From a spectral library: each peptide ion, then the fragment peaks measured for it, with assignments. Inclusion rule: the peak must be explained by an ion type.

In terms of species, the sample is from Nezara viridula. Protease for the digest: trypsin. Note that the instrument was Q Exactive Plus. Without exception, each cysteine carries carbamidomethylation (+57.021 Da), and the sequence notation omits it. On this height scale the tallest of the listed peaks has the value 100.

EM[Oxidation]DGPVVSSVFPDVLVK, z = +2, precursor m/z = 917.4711
259.075 13 b2-H2O
312.154 8 int(PDV)
359.265 12 y3
374.102 9 b3-H2O
431.121 40 b4-H2O
458.330 13 y4
528.173 10 b5-H2O
627.241 35 b6-H2O
645.252 8 b6
670.410 55 y6
817.480 35 y7
1003.578 15 y9
1090.615 100 y10
1189.682 54 y11
1385.814 11 y13
How sure: high, 99%